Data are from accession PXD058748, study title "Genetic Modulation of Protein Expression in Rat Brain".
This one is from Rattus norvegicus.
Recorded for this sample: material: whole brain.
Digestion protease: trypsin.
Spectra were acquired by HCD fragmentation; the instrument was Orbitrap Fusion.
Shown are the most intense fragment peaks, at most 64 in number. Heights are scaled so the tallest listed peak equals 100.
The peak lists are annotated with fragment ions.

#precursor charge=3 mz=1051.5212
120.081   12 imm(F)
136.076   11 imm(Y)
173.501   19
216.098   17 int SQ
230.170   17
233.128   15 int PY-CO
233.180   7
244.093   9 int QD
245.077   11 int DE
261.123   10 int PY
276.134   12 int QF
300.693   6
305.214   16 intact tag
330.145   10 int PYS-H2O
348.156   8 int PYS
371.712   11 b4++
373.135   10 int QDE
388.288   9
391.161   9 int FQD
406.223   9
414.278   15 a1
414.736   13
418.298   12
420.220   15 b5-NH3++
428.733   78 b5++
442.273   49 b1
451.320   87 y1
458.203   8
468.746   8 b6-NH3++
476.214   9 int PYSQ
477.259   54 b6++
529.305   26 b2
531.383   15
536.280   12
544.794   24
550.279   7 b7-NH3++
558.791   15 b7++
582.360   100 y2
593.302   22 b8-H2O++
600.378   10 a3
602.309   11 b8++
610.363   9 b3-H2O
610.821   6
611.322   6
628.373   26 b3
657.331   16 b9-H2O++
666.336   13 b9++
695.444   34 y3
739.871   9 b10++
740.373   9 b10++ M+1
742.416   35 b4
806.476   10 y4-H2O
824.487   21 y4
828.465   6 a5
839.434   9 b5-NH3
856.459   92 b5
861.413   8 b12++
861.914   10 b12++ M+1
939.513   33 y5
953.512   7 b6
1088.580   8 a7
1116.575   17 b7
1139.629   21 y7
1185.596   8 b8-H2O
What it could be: {"[TMTpro]-HSVNNPYSQFQDEYSLDEIMK[TMTpro]": "confident"}
Mods: a TMTpro tag on the N-terminus and a TMTpro tag on K21
Monoisotopic mass: 3151.5418 Da
Cleavages seen: 17 of 20
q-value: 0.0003
Stretches of unproven order: Q11-D12, E13-Y14, S15-L16